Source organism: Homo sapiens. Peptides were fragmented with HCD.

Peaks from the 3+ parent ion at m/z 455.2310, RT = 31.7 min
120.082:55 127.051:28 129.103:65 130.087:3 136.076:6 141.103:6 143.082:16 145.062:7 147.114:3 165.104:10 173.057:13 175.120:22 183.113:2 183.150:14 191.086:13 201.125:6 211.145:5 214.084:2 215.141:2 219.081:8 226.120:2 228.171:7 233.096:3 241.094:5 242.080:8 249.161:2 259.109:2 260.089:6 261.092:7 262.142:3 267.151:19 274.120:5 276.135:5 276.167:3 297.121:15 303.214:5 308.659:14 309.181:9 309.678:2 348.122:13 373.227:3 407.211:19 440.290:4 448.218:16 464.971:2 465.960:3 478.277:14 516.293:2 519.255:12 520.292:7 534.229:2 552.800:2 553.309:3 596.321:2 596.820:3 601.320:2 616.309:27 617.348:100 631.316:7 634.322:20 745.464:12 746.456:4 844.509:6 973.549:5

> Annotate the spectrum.
y1 +R (175.120), y2 +T (276.167), y3 +M (407.211), y4 +I (520.292), y5 +P (617.348), y5^2+ (309.181), y6^2+ +K (373.227), y7 +V (844.509), y8 +E (973.549), y9^2+ +M (552.800), y10^2+ +S (596.321), b2 +GD (173.057), b3 +S (260.089), y8-H2O^2+ (478.277), b3-H2O (242.080), a2 (145.062), internal SME (348.122), y10^2+ 13C (596.820)

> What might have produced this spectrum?
GDSMEVKPIMTR
Estimated confidence: very strong

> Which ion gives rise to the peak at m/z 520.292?
Peak at m/z 520.292, assigned y4: the last 4 residues (IMTR), charge 1+.

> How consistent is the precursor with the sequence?
Expected m/z 455.2285; deviation +5.6 ppm.